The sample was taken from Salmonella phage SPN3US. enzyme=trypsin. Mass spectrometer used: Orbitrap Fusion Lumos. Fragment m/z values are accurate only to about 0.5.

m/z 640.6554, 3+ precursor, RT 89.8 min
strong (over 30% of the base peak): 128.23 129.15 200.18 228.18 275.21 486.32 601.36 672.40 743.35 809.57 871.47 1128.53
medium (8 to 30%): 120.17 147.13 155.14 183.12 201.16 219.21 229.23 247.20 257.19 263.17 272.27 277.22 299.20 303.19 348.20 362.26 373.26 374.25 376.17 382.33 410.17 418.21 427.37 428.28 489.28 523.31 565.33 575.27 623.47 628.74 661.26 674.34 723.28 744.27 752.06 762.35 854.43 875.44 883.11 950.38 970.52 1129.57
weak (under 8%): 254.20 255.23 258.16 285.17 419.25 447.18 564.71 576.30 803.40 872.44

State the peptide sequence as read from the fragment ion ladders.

Precursor: m/z 640.6554; charge: 3+; neutral mass: 1918.944 Da.

The y ions, taken from the C-terminus, build up from water plus a proton (19.018):
y2 272.27: +253.25 = tentatively P + R, order unknown
y3 373.26: +100.99 = T
y4 486.32: +113.06 = L/I
y5 601.36: +115.04 = D
y6 672.40: +71.04 = A
y7 743.35: +70.95 = A
y8 871.47: +128.12 = K/Q
y9 970.52: +99.05 = V
Whole peptide (MH+) minus the last y ion: 949.43 = a gap, not read here

Reading from the N-terminal end, the b series starts at a proton (1.007):
b2 228.18: +227.17 = tentatively A + R, or K/Q + V, or L/I + N, order unknown
b3 299.20: +71.02 = A
b4 428.28: +129.08 = E
b5 575.27: +146.99 = F
b6 674.34: +99.07 = V
b7 803.40: +129.06 = E
b8 950.38: +146.98 = a mass that would fit F, or M(+15.99)

Putting the steps together: (227.17 Da)AEFVE(146.98 Da)V(K/Q)AADLT(253.25 Da). This is not a full sequence. L stands for leucine or isoleucine, which have the same mass.

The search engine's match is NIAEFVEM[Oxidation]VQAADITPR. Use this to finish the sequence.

227.17 Da is NI, whose residues add up to 227.127.
146.98 Da is M[Oxidation], whose residues add up to 147.035.
253.25 Da is PR, whose residues add up to 253.154.
Calculated mass 1918.946 Da; observed 1918.944 Da.

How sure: 0.99
Interpreted peaks:
272.27 y2
373.26 y3
486.32 y4
601.36 y5
672.40 y6
743.35 y7
871.47 y8
970.52 y9
228.18 b2
299.20 b3
428.28 b4
575.27 b5
674.34 b6
803.40 b7
950.38 b8
254.20 y2-H2O
854.43 y8-NH3
427.37 y8-H2O²⁺
410.17 b4-H2O
200.18 a2
120.17 imm(F)
374.25 y3+i
744.27 y7+i
872.44 y8+i